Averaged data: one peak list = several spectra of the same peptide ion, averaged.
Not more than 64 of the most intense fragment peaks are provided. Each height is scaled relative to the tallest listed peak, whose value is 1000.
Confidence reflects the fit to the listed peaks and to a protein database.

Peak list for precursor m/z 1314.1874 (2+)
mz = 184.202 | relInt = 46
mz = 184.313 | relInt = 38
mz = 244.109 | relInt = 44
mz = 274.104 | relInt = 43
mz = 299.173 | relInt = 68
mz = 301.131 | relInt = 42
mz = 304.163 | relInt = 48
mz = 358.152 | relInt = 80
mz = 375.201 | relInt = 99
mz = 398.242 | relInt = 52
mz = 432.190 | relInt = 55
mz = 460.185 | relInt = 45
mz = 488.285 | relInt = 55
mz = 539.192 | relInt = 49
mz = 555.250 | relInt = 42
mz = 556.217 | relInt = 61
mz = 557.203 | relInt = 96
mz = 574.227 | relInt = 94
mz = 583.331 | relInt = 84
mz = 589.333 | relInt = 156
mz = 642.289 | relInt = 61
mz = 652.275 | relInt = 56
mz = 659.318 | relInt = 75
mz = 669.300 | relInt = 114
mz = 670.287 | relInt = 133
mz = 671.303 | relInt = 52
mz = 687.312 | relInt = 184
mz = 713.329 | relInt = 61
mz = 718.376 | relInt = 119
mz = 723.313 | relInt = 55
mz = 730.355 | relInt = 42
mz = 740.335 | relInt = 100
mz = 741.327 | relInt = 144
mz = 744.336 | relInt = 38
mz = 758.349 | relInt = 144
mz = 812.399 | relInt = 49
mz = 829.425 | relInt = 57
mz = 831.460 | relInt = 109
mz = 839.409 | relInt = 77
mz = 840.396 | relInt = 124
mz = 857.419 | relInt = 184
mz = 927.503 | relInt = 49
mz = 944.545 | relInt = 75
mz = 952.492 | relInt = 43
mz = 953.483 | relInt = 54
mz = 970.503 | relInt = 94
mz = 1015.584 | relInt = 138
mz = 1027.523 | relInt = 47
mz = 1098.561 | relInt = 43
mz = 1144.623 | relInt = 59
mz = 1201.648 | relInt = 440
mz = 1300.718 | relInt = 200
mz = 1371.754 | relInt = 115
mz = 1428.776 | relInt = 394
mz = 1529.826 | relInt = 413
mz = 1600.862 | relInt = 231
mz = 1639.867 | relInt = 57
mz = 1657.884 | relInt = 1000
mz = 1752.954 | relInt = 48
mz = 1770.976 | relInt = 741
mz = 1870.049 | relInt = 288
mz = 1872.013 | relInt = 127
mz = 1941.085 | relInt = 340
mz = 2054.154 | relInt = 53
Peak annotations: y2 +ER at 304.16; y3 +A at 375.20; y4 +L at 488.29; y5 +T at 589.33; y6 +E at 718.38; y7 +L at 831.46; y8 +L at 944.55; y9 +A at 1015.58; y10 +E at 1144.62; y11 +G at 1201.65; y12 +V at 1300.72; y13 +A at 1371.75; y14 +G at 1428.78; y15 +T at 1529.83; y16 +A at 1600.86; y17 +G at 1657.88; y18 +L at 1770.98; y19 +V at 1870.05; y20 +A at 1941.09; y21 +I at 2054.15; b3 +SEG at 274.10; b4 +W at 460.19; b5 +N at 574.23; b6 +I at 687.31; b7 +A at 758.35; b8 +V at 857.42; b9 +L at 970.50; b10 +G at 1027.52; b11 +A at 1098.56; y17-H2O at 1639.87; y18-H2O at 1752.95; b5-H2O at 556.22; b5-NH3 at 557.20; b6-H2O at 669.30; b6-NH3 at 670.29; b7-H2O at 740.34; b7-NH3 at 741.33; b8-H2O at 839.41; b8-NH3 at 840.40; b9-H2O at 952.49; b9-NH3 at 953.48; a4 at 432.19; a6 at 659.32; a7 at 730.36; a8 at 829.43; internal GW at 244.11; internal NIA at 299.17; internal WN at 301.13; internal GWN at 358.15; internal NIAV at 398.24
Assignment: SEGWNIAVLGATGAVGEALLETLAER [99%]
Modifications: none
Formula: C115H187N31O39
Monoisotopic mass: 2626.3602 Da
Bond coverage: 22 of 25
From protein: USG-1 protein (usg, P08390)
Position in protein: 2-27
Organism: Escherichia coli

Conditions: Organism(s): Escherichia coli. The technique used to fragment the peptides was HCD.